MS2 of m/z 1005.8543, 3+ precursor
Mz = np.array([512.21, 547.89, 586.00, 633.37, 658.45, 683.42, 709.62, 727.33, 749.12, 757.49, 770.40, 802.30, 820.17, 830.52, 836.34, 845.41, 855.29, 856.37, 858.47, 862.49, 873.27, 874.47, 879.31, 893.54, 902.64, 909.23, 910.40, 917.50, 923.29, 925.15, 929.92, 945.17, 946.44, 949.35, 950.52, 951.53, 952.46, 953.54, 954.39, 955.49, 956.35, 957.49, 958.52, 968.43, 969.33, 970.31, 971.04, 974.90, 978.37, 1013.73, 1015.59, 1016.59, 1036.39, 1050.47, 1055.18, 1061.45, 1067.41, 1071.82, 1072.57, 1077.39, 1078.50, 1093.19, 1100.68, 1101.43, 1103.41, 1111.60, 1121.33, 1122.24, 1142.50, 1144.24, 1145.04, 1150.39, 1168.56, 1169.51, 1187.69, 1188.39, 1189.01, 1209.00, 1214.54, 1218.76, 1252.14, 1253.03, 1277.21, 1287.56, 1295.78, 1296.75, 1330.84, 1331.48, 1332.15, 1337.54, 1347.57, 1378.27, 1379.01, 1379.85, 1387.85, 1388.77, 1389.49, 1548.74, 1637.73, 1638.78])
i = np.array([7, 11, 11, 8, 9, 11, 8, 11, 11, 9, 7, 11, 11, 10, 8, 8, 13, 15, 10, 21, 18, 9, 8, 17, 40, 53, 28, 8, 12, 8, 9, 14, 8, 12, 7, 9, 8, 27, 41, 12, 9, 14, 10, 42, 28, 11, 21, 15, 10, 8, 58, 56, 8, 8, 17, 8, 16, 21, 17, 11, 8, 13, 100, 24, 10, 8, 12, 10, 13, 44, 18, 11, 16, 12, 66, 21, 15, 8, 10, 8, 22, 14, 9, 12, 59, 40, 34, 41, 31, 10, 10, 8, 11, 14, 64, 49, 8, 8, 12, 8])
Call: IQIASESSGIPER(+10.01)PC(+57.02)VLTGTPESIEQAK(+8.01) (near certain, 99%)
Error: +2.0 ppm
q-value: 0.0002
Source protein: Far upstream element-binding protein 3 (FUBP3, Q96I24)
Protein's organism: Homo sapiens
Measured neutral mass: 3014.541 Da
Peak annotations:
683.42	y(6)
856.37	b(9)-NH3
873.27	b(9)
874.47	b(9) isotope
902.64	y(16)++
909.23	y(8)
910.40	y(8) isotope
968.43	y(27)+++ or b(10)-H2O
974.90	b(18)++
1015.59	y(18)++
1050.47	y(10)-NH3
1067.41	y(10)
1100.68	y(20)++
1144.24	y(21)++
1168.56	y(11)
1169.51	y(11) isotope
1187.69	y(22)++
1252.14	y(23)++
1295.78	y(24)++
1332.15	b(25)++
1387.85	y(26)++
1637.73	y(15)
1638.78	y(15) isotope

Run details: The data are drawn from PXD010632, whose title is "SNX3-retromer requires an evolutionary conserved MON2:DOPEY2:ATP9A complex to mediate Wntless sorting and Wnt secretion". The sample was sourced from Homo sapiens. The sample: strain: RPE-1; material: cell lysate; extract: GFP nanotrap immunoprecipitation; silac channels: GFP (light), GFP-SNX3 (medium), GFP-SNX12 (heavy). Cleavage enzyme: trypsin. Note that the data were acquired on LTQ Orbitrap Velos with CID fragmentation. Fragments were measured at unit resolution, so match them within 0.5 m/z.